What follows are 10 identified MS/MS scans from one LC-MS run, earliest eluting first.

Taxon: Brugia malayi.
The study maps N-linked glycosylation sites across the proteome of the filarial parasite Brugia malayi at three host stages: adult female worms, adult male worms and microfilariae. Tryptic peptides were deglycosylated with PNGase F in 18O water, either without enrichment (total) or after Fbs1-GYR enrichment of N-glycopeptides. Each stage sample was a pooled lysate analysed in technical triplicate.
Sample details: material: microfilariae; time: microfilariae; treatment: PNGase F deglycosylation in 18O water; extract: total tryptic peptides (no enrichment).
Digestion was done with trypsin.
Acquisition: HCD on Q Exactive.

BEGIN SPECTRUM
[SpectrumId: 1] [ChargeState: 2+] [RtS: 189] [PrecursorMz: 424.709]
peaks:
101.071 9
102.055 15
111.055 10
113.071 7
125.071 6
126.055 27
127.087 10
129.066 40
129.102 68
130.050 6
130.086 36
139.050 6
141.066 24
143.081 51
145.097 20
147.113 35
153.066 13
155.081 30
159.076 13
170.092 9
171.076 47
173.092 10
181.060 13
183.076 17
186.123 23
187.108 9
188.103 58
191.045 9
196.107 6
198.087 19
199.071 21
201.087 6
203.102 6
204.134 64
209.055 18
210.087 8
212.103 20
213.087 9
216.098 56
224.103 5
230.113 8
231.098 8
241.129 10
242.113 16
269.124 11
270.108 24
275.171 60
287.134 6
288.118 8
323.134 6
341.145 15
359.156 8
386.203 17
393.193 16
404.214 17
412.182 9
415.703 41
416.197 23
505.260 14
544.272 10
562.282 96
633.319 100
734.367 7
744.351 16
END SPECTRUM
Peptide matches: {"NTAGTEAGK": "99%"}
Modified residues: none | Intensity explained: 76% | Backbone bonds with an ion: 8 of 8
Annotated peaks:
147.113	y1+
204.134	y2+
275.171	y3+
404.214	y4+
505.260	y5+
562.282	y6+
633.319	y7+
734.367	y8+
216.098	b2+
287.134	b3+
129.102	y1-H2O+
130.086	y1-NH3+
186.123	y2-H2O+
187.108	y2-NH3+
386.203	y4-H2O+
544.272	y6-H2O+
198.087	b2-H2O+
199.071	b2-NH3+
269.124	b3-H2O+
270.108	b3-NH3+
188.103	a2+
415.703	precursor-H2O++
416.197	precursor-NH3++
101.071	AG-CO internal
129.066	AG internal
141.066	GT-H2O internal
145.097	TA-CO internal
155.081	TA-H2O internal
159.076	GT internal
173.092	TA internal
183.076	EA-H2O internal
201.087	EA internal
203.102	TE-CO internal
212.103	TAG-H2O internal
213.087	TE-H2O internal
230.113	TAG internal
231.098	TE internal
288.118	GTE internal
359.156	AGTE internal
102.055	imm(E)

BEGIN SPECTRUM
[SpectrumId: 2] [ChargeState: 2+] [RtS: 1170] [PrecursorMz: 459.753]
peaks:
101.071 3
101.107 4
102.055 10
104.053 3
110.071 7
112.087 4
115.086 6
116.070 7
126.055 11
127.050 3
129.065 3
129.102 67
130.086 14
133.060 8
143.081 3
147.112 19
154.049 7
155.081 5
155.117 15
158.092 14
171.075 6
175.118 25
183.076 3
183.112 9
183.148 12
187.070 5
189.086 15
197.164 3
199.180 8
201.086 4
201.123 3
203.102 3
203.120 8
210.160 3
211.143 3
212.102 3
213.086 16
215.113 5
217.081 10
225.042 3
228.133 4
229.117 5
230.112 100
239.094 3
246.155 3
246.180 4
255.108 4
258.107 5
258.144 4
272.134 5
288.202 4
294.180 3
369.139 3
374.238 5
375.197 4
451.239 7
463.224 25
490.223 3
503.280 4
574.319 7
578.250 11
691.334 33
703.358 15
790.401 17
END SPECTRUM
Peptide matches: {"KVLDSSNR": "99%"}
Modified residues: none | Intensity explained: 24% | Backbone bonds with an ion: 5 of 7
Annotated peaks:
175.118	y1+
463.224	y4+
578.250	y5+
691.334	y6+
790.401	y7+
158.092	y1-NH3+
272.134	y2-NH3+
210.160	b2-H2O+
211.143	b2-NH3+
101.107	a1+
451.239	precursor-NH3++
112.087	imm(R-NH3)

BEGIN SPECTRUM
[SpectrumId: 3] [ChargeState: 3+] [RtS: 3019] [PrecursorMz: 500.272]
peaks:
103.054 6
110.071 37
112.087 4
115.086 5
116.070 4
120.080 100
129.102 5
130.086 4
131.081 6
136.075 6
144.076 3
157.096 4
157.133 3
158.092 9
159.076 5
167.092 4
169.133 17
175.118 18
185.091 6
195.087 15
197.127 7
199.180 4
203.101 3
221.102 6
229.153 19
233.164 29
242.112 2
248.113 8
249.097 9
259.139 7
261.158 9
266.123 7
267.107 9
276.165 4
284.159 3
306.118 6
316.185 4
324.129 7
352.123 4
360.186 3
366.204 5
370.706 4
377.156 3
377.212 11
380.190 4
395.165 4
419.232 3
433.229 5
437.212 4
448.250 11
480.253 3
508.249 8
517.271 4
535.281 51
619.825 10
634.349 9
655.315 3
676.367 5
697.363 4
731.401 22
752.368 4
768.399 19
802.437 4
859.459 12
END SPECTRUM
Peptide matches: {"FLIEHGAPVSATTR": "99%"}
Modified residues: none | Intensity explained: 81% | Backbone bonds with an ion: 11 of 13
Annotated peaks:
175.118	y1+
276.165	y2+
377.212	y3+
448.250	y4+
535.281	y5+
634.349	y6+
731.401	y7+
366.204	y7++
802.437	y8+
859.459	y9+
619.825	y12++
676.367	y13++
261.158	b2+
697.363	b6+
768.399	b7+
433.229	b8++
158.092	y1-NH3+
259.139	y2-NH3+
360.186	y3-NH3+
517.271	y5-H2O+
233.164	a2+
131.081	SA-CO internal
159.076	SA internal
167.092	HG-CO internal
169.133	PV-CO internal
185.091	TT-H2O internal
195.087	HG internal
197.127	PV internal
203.101	TT internal
249.097	EH-H2O internal
266.123	HGA internal
267.107	EH internal
284.159	PVS internal
306.118	EHG-H2O internal
324.129	EHG internal
380.190	IEH internal
395.165	EHGA internal
437.212	IEHG internal
110.071	imm(H)
112.087	imm(R-NH3)
120.080	imm(F)

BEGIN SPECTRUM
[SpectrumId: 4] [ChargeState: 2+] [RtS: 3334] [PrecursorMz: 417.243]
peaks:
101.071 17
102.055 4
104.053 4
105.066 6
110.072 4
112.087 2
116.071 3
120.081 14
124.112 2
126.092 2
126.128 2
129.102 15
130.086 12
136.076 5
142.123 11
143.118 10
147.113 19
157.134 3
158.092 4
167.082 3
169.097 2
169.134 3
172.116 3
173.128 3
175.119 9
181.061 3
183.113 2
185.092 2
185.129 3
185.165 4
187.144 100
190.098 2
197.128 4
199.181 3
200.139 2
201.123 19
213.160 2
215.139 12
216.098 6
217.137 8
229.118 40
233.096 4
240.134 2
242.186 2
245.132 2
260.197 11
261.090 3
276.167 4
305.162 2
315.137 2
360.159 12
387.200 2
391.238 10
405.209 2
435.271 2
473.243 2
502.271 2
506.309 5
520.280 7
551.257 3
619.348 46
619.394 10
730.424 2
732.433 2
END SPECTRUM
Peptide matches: {"TIVEMLK": "99%"}
Modified residues: none | Intensity explained: 68% | Backbone bonds with an ion: 6 of 6 | Protein: Mitochondrial proton/calcium exchanger protein (bma-letm-1, A0A0H5S117) | Taxon: Brugia malayi
Annotated peaks:
147.113	y1+
260.197	y2+
391.238	y3+
520.280	y4+
619.348	y5+
732.433	y6+
215.139	b2+
129.102	y1-H2O+
130.086	y1-NH3+
242.186	y2-H2O+
502.271	y4-H2O+
197.128	b2-H2O+
187.144	a2+
185.165	IV-CO internal
201.123	VE-CO internal
213.160	IV internal
217.137	ML-CO internal
229.118	VE internal
233.096	EM-CO internal
245.132	ML internal
261.090	EM internal
360.159	VEM internal
473.243	IVEM internal
102.055	imm(E)
104.053	imm(M)

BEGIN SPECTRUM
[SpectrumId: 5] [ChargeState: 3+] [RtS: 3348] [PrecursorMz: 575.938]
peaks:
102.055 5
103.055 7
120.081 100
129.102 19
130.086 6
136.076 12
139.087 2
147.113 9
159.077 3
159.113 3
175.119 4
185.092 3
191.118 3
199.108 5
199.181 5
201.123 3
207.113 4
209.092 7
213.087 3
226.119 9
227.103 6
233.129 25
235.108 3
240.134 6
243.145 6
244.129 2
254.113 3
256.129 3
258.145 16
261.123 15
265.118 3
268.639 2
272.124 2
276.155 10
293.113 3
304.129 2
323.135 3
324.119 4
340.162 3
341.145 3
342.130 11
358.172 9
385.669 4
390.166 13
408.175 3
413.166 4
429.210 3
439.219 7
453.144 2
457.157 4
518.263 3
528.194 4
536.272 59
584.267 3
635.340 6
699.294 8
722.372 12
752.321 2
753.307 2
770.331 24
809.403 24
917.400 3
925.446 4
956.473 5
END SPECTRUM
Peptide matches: {"NKDPEDAFSSVPYEK": "99%"}
Modified residues: none | Intensity explained: 88% | Backbone bonds with an ion: 12 of 14
Annotated peaks:
147.113	y1+
276.155	y2+
439.219	y3+
536.272	y4+
268.639	y4++
635.340	y5+
722.372	y6+
809.403	y7+
956.473	y8+
243.145	b2+
358.172	b3+
584.267	b5+
699.294	b6+
770.331	b7+
385.669	b7++
917.400	b8+
129.102	y1-H2O+
130.086	y1-NH3+
258.145	y2-H2O+
518.263	y4-H2O+
226.119	b2-NH3+
340.162	b3-H2O+
341.145	b3-NH3+
752.321	b7-H2O+
753.307	b7-NH3+
185.092	DP-CO internal
199.108	PE-CO internal
207.113	FS-CO internal
209.092	PE-H2O internal
213.087	DP internal
227.103	PE internal
233.129	PY-CO internal
235.108	FS internal
244.129	KD internal
261.123	PY internal
265.118	YE-CO internal
293.113	YE internal
324.119	DPE-H2O internal
342.130	DPE internal
390.166	PYE internal
413.166	PEDA internal
457.157	DPED internal
102.055	imm(E)
120.081	imm(F)
136.076	imm(Y)

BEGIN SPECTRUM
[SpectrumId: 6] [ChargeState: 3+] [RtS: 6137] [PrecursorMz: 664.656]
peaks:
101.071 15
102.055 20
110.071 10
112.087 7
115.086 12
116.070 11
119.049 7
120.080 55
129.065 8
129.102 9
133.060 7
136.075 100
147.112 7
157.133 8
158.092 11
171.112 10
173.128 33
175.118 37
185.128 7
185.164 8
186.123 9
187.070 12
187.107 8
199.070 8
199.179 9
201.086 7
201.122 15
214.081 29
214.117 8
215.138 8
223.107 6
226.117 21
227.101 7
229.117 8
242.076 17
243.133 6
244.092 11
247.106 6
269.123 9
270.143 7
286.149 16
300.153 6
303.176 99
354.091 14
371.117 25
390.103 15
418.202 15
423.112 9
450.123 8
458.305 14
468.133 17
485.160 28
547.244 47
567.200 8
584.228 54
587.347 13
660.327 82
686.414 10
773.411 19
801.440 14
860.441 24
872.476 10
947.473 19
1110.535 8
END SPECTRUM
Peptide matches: {"ESLDPQSSEFADVEALVR": "90%"}
Modified residues: none | Intensity explained: 18% | Backbone bonds with an ion: 6 of 17 | Protein: Bm9345 (Bm9345, A0A0I9N898) | Taxon: Brugia malayi
Annotated peaks:
175.118	y1+
458.305	y4+
587.347	y5+
686.414	y6+
801.440	y7+
872.476	y8+
158.092	y1-NH3+
199.070	b2-H2O+
102.055	a1+
101.071	imm(Q)
112.087	imm(R-NH3)
120.080	imm(F)

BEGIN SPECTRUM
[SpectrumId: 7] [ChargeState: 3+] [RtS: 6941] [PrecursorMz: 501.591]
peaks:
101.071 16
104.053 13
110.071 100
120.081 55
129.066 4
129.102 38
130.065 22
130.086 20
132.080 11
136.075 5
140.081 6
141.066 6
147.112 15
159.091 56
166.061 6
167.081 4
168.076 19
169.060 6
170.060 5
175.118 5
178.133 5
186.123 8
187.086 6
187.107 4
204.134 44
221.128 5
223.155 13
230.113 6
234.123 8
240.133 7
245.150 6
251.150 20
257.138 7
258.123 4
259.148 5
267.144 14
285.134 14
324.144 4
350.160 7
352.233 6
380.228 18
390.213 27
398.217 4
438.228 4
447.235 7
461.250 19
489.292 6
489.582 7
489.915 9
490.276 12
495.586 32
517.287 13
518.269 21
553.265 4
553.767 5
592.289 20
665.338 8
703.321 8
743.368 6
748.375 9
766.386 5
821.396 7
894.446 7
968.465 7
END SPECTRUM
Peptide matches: {"QGVLHFTQMAWGK": "99%"}
Modified residues: none | Intensity explained: 79% | Backbone bonds with an ion: 8 of 12
Annotated peaks:
147.112	y1+
204.134	y2+
390.213	y3+
461.250	y4+
592.289	y5+
821.396	y7+
968.465	y8+
553.265	y9++
129.102	y1-H2O+
130.086	y1-NH3+
186.123	y2-H2O+
187.107	y2-NH3+
703.321	y6-NH3+
168.076	b2-H2O+
169.060	b2-NH3+
267.144	b3-H2O+
380.228	b4-H2O+
517.287	b5-H2O+
518.269	b5-NH3+
259.148	b5-H2O++
665.338	b6-NH3+
766.386	b7-NH3+
894.446	b8-NH3+
447.235	b8-H2O++
101.071	a1+
495.586	precursor-H2O+++
223.155	LH-CO internal
230.113	TQ internal
251.150	LH internal
257.138	HF-CO internal
258.123	AW internal
285.134	HF internal
398.217	LHF internal
104.053	imm(M)
110.071	imm(H)
120.081	imm(F)
159.091	imm(W)
553.767	y9++ M+1

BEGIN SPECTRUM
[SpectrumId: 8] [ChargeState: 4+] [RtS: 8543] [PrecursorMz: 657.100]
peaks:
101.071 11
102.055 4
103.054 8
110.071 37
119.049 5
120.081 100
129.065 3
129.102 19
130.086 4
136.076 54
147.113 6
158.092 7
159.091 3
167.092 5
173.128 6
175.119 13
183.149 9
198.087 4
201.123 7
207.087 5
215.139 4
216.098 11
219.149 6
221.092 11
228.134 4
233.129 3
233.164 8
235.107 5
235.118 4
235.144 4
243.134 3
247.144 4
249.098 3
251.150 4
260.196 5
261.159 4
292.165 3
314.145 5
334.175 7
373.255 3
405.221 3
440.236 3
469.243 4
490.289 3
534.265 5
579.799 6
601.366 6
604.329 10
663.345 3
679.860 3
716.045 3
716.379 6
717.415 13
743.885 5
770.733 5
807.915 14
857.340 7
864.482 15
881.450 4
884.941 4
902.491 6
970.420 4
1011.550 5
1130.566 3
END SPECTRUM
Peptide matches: {"YGLYKPGLHEISQQFFINTELK": "99%"}
Modified residues: none | Intensity explained: 73% | Backbone bonds with an ion: 12 of 21 | Protein: Bm7008 (Bma-kdp-1, A0A0H5SAN7) | Taxon: Brugia malayi
Annotated peaks:
147.113	y1+
260.196	y2+
490.289	y4+
604.329	y5+
717.415	y6+
864.482	y7+
1011.550	y8+
221.092	b2+
334.175	b3+
579.799	b10++
679.860	b12++
743.885	b13++
807.915	b14++
881.450	b15++
129.102	y1-H2O+
130.086	y1-NH3+
173.128	IS-CO internal
198.087	SQ-H2O internal
201.123	IS internal
215.139	EI-CO internal
216.098	SQ internal
228.134	IN internal
233.164	FI-CO internal
243.134	EI internal
251.150	LH internal
261.159	FI internal
292.165	YK internal
405.221	PGLH internal
534.265	PGLHE internal
101.071	imm(Q)
102.055	imm(E)
110.071	imm(H)
120.081	imm(F)
136.076	imm(Y)

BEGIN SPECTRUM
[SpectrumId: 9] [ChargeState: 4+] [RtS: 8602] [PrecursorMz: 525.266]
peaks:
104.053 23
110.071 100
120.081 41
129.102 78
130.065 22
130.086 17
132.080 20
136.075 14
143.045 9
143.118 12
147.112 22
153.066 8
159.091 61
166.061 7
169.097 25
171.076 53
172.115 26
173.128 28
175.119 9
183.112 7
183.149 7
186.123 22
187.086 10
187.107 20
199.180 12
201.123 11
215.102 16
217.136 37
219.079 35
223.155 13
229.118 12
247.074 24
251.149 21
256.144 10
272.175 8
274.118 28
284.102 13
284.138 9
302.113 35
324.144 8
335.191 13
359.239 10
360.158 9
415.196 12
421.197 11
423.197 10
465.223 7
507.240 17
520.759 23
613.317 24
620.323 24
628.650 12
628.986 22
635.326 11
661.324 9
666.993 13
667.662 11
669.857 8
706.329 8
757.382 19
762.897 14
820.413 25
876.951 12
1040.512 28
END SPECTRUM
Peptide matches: {"VDMIDWLGKPWHLGDSTK": "99%"}
Modified residues: none | Intensity explained: 50% | Backbone bonds with an ion: 13 of 17 | Protein: Phosphoenolpyruvate carboxykinase [GTP] (bma-pck-1, A0A0J9XT10) | Taxon: Brugia malayi
Annotated peaks:
147.112	y1+
335.191	y3+
507.240	y5+
620.323	y6+
757.382	y7+
1040.512	y9+
520.759	y9++
613.317	y11++
669.857	y12++
762.897	y13++
820.413	y14++
876.951	y15++
628.650	y16+++
666.993	y17+++
215.102	b2+
129.102	y1-H2O+
130.086	y1-NH3+
187.107	a2+
360.158	DMI internal
415.196	IDW internal
421.197	PWH internal
423.197	HLGD internal
706.329	PWHLGD internal
104.053	imm(M)
110.071	imm(H)
159.091	imm(W)
628.986	y16+++ M+1

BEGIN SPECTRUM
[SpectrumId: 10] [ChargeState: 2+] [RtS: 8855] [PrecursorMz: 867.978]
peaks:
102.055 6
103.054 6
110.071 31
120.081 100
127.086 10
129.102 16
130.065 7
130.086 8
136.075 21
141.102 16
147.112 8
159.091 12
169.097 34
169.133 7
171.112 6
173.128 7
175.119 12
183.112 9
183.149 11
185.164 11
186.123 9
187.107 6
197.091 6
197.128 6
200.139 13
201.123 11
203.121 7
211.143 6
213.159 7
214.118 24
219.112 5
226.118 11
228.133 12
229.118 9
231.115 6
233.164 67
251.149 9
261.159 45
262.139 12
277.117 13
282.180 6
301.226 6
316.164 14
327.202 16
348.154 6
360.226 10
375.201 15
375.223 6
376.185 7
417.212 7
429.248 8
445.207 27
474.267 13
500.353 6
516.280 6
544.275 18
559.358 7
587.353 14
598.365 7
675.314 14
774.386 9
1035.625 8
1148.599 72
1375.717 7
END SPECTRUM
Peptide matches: {"FIVNLPAFEVMVIDK": "99%"}
Modified residues: none | Intensity explained: 54% | Backbone bonds with an ion: 7 of 14 | Protein: Proteasome subunit beta (Bma-pbs-4, A0A1P6BL35) | Taxon: Brugia malayi
Annotated peaks:
147.112	y1+
262.139	y2+
375.223	y3+
1148.599	y10+
1375.717	y12+
261.159	b2+
360.226	b3+
474.267	b4+
587.353	b5+
129.102	y1-H2O+
130.086	y1-NH3+
233.164	a2+
559.358	a5+
282.180	LPA internal
316.164	PAF internal
327.202	IVN internal
348.154	AFE internal
376.185	FEV internal
429.248	LPAF internal
445.207	PAFE internal
544.275	PAFEV internal
675.314	PAFEVM internal
102.055	imm(E)
120.081	imm(F)